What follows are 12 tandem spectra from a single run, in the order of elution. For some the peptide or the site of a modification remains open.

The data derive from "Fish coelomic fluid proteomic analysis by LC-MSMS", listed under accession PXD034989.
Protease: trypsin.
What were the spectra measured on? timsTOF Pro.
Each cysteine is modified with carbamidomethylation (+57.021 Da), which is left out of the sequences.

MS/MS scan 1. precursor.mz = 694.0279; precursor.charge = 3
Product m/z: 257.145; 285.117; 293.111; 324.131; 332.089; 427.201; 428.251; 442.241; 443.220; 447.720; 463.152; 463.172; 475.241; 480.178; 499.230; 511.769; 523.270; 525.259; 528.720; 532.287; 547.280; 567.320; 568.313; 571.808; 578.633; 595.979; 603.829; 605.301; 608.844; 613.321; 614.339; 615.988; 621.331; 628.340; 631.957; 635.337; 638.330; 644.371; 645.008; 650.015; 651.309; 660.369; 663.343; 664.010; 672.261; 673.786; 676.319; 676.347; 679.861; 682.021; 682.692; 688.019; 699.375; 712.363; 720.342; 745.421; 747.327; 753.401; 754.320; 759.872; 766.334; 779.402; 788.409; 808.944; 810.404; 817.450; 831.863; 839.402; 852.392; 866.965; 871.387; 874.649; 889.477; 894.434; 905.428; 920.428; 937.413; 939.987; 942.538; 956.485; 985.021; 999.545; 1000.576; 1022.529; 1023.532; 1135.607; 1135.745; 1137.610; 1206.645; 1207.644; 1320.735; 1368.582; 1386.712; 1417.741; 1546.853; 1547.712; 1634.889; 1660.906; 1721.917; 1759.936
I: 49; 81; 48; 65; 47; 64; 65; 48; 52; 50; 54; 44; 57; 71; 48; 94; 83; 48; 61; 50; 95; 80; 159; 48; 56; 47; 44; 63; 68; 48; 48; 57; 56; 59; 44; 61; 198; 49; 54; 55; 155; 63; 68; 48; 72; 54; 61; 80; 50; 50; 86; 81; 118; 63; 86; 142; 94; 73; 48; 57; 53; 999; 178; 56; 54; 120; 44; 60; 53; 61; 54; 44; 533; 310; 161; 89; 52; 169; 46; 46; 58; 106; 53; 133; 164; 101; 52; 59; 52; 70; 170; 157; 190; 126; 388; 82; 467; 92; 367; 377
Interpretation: GGSTGSSGGLLAIKDPDTYRK
Match confidence: firm
Fragment matches:
mz,ion
285.117,b_4-H2O
428.251,int(AIKD)
447.720,y_7^2+
511.769,y_8^2+
567.320,y_4
568.313,y_9^2+
603.829,y_10^2+
660.369,y_11^2+
688.019,precursor-H2O^3+
745.421,y_13^2+
779.402,y_6
808.944,y_15-NH3^2+
817.450,y_15^2+
889.477,y_17^2+
894.434,y_7
939.987,y_18^2+
1022.529,y_8
1023.532,y_8 isotope
1135.607,y_9
1206.645,y_10
1207.644,y_10 isotope
1546.853,y_14
1759.936,y_17-H2O

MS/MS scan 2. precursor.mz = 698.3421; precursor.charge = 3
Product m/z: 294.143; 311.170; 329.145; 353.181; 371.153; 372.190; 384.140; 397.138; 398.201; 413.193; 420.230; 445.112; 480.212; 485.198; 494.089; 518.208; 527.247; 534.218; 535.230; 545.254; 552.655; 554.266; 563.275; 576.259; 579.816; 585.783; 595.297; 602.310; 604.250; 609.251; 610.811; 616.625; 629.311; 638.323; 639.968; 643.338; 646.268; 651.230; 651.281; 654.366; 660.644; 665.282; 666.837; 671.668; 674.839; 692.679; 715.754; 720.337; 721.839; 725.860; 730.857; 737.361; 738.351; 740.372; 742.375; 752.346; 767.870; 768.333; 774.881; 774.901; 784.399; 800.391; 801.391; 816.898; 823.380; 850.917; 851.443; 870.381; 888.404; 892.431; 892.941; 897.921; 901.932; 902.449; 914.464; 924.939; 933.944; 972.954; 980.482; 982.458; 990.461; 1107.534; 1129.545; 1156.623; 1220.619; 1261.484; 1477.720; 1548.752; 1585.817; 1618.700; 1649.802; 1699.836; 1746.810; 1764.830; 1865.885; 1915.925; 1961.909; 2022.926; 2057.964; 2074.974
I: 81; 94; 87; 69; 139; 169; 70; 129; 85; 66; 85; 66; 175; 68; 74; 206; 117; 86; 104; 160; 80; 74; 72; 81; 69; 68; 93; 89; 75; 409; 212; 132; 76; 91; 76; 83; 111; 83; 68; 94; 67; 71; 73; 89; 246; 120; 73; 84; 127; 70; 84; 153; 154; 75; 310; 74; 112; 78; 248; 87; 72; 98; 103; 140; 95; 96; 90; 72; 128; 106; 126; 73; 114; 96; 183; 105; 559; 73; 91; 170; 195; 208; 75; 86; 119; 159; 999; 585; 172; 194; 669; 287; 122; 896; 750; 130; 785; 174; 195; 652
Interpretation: LNTDTAEQLQELKEEM[Oxidation]GK
Match confidence: firm
Fragment matches:
mz,ion
311.170,b_3-H2O
329.145,int(AEQ)
480.212,y_4
527.247,b_5-H2O
534.218,int(KEEM[Oxidation])
545.254,b_5
554.266,y_9^2+
609.251,y_5
610.811,y_10^2+
660.644,y_17^3+
674.839,y_11^2+
730.857,y_12-NH3^2+
774.881,y_13^2+
816.898,y_14-NH3^2+
924.939,y_16-NH3^2+
990.461,y_17^2+
1107.534,y_9
1156.623,y_10-CH4SO
1220.619,y_10
1477.720,y_12
1548.752,y_13
1649.802,y_14
1746.810,y_15-H2O
1764.830,y_15
1865.885,y_16
1915.925,y_17-CH4SO
1961.909,y_17-H2O

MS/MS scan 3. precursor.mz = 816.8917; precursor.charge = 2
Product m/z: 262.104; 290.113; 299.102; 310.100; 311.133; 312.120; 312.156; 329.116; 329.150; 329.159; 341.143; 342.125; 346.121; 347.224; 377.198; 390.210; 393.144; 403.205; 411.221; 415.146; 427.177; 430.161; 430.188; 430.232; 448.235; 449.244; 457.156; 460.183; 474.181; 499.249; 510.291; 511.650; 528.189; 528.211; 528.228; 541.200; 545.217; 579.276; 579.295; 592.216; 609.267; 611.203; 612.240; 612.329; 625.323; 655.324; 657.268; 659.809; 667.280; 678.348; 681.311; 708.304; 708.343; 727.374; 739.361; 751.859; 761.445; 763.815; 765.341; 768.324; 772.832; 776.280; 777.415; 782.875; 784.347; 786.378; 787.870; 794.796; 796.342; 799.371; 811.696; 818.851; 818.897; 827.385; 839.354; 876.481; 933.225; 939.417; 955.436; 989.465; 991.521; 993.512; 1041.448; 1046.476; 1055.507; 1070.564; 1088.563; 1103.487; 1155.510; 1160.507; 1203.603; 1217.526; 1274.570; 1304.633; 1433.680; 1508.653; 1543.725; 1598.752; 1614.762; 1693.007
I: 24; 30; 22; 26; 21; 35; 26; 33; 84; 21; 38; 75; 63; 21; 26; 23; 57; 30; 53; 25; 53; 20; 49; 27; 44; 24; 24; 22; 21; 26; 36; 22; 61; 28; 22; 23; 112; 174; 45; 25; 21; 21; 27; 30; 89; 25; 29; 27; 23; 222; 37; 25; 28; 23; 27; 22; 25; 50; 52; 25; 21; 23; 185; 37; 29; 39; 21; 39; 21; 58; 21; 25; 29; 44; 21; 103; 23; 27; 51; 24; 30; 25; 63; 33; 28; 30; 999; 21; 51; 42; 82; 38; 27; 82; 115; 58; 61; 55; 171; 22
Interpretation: AQETDPDVVVMATEK
Match confidence: firm
Fragment matches:
mz,ion
311.133,b_3-H2O
312.120,b_3-NH3
312.156,int(PDV)
329.150,b_3
346.121,int(ETD)
377.198,y_3
411.221,int(PDVV)
430.188,b_4
430.232,y_4-H2O
448.235,y_4
474.181,int(QETD)
510.291,int(PDVVV)
528.189,b_5-NH3
545.217,b_5
579.276,y_5
678.348,y_6
708.343,y_13-H2O^2+
777.415,y_7
839.354,b_8-NH3
876.481,y_8
955.436,b_9
991.521,y_9
1070.564,y_10-H2O
1088.563,y_10
1203.603,y_11
1304.633,y_12
1433.680,y_13
1543.725,y_14-H2O

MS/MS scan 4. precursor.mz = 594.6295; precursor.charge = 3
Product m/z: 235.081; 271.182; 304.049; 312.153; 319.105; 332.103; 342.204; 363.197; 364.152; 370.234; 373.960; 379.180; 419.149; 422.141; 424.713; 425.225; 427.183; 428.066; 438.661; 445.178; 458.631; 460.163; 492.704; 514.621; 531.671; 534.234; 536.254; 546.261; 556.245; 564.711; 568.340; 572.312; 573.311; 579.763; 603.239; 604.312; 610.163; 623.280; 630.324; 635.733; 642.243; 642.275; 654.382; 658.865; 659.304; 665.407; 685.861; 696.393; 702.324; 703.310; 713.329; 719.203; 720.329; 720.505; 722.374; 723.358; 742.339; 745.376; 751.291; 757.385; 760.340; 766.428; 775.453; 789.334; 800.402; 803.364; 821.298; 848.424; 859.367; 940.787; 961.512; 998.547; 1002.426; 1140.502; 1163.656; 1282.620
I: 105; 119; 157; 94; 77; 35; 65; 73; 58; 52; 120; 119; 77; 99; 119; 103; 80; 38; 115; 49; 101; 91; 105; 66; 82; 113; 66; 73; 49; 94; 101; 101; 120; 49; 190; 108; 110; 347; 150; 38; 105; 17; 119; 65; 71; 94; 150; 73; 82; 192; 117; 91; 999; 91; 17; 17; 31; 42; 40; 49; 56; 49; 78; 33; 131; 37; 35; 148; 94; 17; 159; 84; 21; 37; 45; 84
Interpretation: QETFDVTLKPMETSR
Match confidence: good
Fragment matches:
mz,ion
363.197,y_3
424.713,y_7^2+
572.312,y_10-H2O^2+
603.239,b_5-H2O
623.280,y_5
630.324,y_11-NH3^2+
702.324,y_6-H2O
703.310,y_6-NH3
803.364,b_7-H2O
848.424,y_7
961.512,y_8

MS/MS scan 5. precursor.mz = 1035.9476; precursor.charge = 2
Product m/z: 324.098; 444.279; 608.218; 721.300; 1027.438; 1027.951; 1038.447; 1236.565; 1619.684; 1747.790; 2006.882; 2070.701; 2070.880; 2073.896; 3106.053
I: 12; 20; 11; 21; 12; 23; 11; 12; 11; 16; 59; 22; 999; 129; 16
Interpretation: YCKPM[Oxidation]CNEGFDFAFLR
Match confidence: tentative
Fragment matches:
mz,ion
324.098,b_2
1027.438,precursor-NH3^2+
1619.684,y_13
1747.790,y_14
2070.880,precursor

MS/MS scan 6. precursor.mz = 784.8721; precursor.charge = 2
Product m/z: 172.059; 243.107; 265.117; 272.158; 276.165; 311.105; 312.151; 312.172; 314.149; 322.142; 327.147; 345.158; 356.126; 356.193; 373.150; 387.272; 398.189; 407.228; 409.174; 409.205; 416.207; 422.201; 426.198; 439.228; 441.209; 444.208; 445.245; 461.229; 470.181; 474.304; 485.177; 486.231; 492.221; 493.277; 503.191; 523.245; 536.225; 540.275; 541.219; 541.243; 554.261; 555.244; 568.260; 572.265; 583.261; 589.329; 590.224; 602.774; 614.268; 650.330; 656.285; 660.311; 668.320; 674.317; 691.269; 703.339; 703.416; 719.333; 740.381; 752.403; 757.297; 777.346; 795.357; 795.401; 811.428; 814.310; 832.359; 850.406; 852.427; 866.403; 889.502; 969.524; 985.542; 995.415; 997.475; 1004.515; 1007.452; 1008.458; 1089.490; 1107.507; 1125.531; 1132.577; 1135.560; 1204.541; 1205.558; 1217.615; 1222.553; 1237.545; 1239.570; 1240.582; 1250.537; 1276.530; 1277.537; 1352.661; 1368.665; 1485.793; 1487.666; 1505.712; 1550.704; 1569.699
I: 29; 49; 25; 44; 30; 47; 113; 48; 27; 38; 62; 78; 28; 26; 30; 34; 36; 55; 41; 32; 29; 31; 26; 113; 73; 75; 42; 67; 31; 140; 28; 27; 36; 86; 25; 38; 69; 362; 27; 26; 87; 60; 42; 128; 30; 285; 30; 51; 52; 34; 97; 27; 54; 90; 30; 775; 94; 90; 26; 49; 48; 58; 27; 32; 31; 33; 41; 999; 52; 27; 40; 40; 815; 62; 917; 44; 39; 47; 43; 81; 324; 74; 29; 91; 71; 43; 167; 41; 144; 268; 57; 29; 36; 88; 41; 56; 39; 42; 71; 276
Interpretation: DTINQFFYTYTR
Match confidence: firm
Fragment matches:
mz,ion
243.107,int(NQ)
265.117,int(YT)
276.165,y_2
312.151,b_3-H2O
356.193,int(INQ)
422.201,y_3-NH3
426.198,b_4-H2O
439.228,y_3
444.208,b_4
523.245,y_4-NH3
540.275,y_4
555.244,b_5-NH3
572.265,b_5
668.320,y_10-NH3^2+
703.339,y_5
719.333,b_6
850.406,y_6
866.403,b_7
997.475,y_7
1125.531,y_8
1222.553,y_9-NH3
1239.570,y_9
1352.661,y_10

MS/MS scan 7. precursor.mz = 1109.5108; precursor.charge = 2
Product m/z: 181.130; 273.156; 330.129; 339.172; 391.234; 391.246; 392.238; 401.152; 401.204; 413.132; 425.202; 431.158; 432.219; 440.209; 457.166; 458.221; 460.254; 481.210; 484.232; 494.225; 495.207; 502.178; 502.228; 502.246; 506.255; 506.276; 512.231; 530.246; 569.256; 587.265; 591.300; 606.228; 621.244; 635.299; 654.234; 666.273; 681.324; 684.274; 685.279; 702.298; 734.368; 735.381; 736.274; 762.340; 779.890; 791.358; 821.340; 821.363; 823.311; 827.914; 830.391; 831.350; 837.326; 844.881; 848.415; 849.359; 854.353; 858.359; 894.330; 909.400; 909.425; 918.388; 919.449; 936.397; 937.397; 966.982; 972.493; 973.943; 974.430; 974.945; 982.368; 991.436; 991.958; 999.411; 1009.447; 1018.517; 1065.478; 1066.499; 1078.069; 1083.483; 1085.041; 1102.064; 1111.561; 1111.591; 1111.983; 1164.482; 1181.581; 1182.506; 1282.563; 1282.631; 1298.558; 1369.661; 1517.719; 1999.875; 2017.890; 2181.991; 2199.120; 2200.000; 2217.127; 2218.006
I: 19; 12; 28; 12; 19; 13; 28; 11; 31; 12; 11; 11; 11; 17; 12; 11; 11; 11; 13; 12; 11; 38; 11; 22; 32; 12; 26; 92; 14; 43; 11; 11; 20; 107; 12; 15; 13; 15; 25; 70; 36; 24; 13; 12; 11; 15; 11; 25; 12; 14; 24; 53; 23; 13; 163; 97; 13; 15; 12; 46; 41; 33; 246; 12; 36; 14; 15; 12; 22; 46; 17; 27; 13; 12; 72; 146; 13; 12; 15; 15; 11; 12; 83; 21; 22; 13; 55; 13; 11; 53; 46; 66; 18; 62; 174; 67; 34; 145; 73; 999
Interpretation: SIAEEGDFSTYVANVEDPFK
Match confidence: firm
Fragment matches:
mz,ion
330.129,int(AEE)
391.234,y_3
401.204,b_4
502.246,a_5
506.255,y_4
512.231,b_5-H2O
530.246,b_5
569.256,b_6-H2O
587.265,b_6
591.300,y_10^2+
635.299,y_5
684.274,b_7-H2O
702.298,b_7
734.368,y_6
821.363,a_8
830.391,y_7-H2O
831.350,b_8-H2O
844.881,y_15^2+
848.415,y_7
849.359,b_8
909.425,y_16^2+
918.388,b_9-H2O
919.449,y_8
936.397,b_9
973.943,y_17^2+
1009.447,y_18^2+
1018.517,y_9
1181.581,y_10
1182.506,b_11-H2O
1282.631,y_11
1369.661,y_12
1999.875,y_18-H2O
2017.890,y_18
2218.006,precursor

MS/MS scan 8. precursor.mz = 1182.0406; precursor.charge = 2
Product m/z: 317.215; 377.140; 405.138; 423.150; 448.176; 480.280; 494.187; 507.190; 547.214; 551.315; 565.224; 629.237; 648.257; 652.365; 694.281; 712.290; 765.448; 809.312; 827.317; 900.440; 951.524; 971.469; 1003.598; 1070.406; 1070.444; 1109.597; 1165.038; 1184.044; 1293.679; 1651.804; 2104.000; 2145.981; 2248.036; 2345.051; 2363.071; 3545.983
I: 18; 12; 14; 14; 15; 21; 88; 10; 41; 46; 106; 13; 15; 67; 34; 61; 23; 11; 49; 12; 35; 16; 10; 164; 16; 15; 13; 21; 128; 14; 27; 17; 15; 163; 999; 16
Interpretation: DGSYAAFDNEPSGTWLTAYVAK
Match confidence: firm
Fragment matches:
mz,ion
317.215,y_3
405.138,b_4-H2O
423.150,b_4
480.280,y_4
494.187,b_5
547.214,b_6-H2O
551.315,y_5
565.224,b_6
652.365,y_6
694.281,b_7-H2O
712.290,b_7
765.448,y_7
809.312,b_8-H2O
827.317,b_8
951.524,y_8
1070.406,b_10
1109.597,y_10
1293.679,y_12
1651.804,y_15
2104.000,y_19
2248.036,y_21
2363.071,precursor

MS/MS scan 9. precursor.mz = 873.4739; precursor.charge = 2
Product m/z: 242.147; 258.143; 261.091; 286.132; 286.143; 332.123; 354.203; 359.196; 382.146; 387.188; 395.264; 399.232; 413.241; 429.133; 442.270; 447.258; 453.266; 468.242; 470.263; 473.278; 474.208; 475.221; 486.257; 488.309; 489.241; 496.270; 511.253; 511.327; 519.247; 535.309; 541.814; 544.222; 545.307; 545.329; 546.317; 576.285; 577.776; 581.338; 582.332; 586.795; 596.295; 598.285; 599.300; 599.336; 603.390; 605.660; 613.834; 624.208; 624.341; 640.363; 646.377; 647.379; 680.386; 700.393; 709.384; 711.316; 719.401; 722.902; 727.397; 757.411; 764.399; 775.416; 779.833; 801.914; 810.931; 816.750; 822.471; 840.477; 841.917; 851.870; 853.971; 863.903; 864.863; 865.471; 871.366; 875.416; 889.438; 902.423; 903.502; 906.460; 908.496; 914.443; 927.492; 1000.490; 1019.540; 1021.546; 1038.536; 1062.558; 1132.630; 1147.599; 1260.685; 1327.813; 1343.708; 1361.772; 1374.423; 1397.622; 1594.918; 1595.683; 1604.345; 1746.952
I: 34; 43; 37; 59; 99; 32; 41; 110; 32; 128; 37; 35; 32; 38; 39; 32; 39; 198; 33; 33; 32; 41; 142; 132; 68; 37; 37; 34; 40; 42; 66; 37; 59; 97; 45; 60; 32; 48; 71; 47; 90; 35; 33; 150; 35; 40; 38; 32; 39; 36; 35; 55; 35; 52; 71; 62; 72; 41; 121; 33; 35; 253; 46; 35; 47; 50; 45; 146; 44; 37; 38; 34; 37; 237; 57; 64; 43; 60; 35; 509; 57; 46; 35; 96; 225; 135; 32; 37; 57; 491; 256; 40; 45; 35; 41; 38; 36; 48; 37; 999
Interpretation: TVGEVLQLMETGEVLK
Match confidence: firm
Fragment matches:
mz,ion
242.147,int(LQ)
258.143,b_3
261.091,int(ME)
387.188,b_4
468.242,b_5-H2O
470.263,int(EVLQ)
475.221,int(LMET)
486.257,b_5
488.309,y_4
545.329,y_5
581.338,b_6-H2O
599.336,b_6
646.377,y_6
680.386,y_12^2+
709.384,b_7-H2O
727.397,b_7
757.411,y_7-H2O
764.399,y_14-H2O^2+
775.416,y_7
822.471,b_8-H2O
840.477,b_8
889.438,y_8-NH3
906.460,y_8
1019.540,y_9
1147.599,y_10
1260.685,y_11

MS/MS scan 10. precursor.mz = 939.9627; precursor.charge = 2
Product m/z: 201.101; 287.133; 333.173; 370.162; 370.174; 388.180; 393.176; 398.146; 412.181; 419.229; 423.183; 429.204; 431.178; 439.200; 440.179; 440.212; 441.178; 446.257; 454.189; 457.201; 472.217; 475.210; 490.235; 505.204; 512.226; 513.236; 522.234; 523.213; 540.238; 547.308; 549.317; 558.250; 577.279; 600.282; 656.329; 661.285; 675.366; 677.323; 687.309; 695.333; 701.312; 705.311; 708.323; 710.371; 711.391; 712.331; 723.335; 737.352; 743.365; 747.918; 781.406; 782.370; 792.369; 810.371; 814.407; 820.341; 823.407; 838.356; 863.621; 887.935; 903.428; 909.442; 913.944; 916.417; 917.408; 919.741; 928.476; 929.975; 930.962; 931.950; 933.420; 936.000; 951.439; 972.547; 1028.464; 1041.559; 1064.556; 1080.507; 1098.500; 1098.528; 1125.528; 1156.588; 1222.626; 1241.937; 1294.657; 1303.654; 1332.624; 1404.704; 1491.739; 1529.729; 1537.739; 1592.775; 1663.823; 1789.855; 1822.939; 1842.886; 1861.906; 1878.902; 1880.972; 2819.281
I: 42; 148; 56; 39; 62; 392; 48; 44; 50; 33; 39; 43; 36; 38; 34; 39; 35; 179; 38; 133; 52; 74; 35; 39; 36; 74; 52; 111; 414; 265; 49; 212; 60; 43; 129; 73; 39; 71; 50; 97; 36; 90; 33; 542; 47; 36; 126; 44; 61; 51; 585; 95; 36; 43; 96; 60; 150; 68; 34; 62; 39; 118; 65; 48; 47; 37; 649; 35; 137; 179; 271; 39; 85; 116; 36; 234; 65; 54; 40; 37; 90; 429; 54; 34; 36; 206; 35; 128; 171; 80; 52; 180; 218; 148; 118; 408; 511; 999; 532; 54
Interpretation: SQATSTFDLFAYTLDAK
Match confidence: firm
Fragment matches:
mz,ion
287.133,b_3
333.173,y_3
370.174,b_4-H2O
388.180,b_4
446.257,y_4
457.201,b_5-H2O
475.210,b_5
547.308,y_5
558.250,b_6-H2O
695.333,a_7
705.311,b_7-H2O
710.371,y_6
723.335,b_7
781.406,y_7
820.341,b_8-H2O
823.407,y_15-H2O^2+
838.356,b_8
887.935,y_16-NH3^2+
928.476,y_8
930.962,precursor-H2O^2+
933.420,b_9-H2O
951.439,b_9
1041.559,y_9
1080.507,b_10-H2O
1098.500,b_10
1156.588,y_10
1303.654,y_11
1332.624,b_12
1404.704,y_12
1491.739,y_13
1529.729,b_14-NH3
1592.775,y_14
1663.823,y_15
1878.902,precursor

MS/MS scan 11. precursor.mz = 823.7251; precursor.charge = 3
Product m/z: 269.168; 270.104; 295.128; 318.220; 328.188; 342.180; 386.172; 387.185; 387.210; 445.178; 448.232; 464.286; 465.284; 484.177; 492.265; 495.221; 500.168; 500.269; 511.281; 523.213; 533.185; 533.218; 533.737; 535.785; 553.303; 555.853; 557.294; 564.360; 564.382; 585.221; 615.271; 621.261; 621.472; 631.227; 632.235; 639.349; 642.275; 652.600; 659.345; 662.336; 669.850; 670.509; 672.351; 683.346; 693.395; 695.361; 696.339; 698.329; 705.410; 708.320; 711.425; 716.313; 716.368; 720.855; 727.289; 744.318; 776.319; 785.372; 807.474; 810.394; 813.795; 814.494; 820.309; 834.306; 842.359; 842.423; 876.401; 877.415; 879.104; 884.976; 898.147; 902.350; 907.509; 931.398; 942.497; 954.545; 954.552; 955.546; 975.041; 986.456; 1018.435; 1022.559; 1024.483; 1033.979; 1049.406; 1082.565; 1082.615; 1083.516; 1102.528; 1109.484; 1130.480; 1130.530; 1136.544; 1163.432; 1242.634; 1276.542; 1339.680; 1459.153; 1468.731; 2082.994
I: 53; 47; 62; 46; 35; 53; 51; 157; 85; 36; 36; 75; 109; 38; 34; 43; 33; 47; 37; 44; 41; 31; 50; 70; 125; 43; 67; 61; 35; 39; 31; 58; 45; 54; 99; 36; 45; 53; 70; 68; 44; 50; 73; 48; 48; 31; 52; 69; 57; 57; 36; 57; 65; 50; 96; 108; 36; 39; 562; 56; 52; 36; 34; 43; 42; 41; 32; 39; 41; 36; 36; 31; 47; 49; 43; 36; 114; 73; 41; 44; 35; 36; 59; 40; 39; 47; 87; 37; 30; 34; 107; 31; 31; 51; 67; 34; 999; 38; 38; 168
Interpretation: DTAVIGGNSEGEPCQFPFVFLGK
Match confidence: good
Fragment matches:
mz,ion
270.104,b_3-H2O
387.185,b_4
464.286,y_4
500.269,b_5
533.218,int(PCQF)
557.294,b_6
693.395,y_6-NH3
807.474,y_7
954.545,y_8
1082.615,y_9
1130.480,b_12
1242.634,y_10
1339.680,y_11
1468.731,y_12
2082.994,y_19

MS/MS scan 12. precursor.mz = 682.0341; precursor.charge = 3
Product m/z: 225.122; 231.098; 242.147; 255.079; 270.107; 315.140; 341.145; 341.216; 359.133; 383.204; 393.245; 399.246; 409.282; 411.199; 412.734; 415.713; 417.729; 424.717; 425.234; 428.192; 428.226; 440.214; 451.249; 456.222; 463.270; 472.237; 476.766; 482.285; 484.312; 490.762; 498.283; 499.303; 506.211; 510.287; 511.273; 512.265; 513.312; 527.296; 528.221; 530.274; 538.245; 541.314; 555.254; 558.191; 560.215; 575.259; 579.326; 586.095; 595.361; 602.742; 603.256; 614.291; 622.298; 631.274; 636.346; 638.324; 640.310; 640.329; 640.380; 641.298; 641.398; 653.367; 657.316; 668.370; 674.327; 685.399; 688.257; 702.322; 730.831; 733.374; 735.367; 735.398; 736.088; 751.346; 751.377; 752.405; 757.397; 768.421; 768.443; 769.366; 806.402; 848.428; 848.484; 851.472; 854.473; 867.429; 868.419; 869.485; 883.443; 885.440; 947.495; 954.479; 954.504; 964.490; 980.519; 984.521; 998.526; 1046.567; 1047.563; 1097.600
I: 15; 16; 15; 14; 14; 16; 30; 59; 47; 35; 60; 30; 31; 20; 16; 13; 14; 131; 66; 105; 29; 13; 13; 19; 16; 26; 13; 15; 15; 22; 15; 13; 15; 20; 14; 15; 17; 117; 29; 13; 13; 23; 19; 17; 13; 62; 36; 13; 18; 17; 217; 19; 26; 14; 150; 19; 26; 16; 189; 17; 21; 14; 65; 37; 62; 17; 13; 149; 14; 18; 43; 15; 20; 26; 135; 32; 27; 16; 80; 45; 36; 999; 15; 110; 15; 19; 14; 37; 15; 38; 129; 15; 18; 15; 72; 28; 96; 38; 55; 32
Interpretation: VIQWLQTEVVPDGWFVK
Match confidence: firm
Fragment matches:
mz,ion
231.098,int(TE)
242.147,int(IQ)
270.107,int(PDG)
341.216,b_3
359.133,int(DGW)
393.245,y_3
415.713,y_7-H2O^2+
424.717,y_7^2+
428.226,int(IQW)
472.237,int(LQTE)
499.303,a_4
527.296,b_4
541.314,int(IQWL)
579.326,y_4
603.256,int(PDGWF)
636.346,y_5
640.380,b_5
702.322,int(PDGWFV)
733.374,y_6-H2O
751.377,y_6
768.443,b_6
848.428,y_7
851.472,b_7-H2O
869.485,b_7
947.495,y_8
964.490,y_16-NH3^2+
980.519,b_8-H2O
998.526,b_8
1046.567,y_9
1097.600,b_9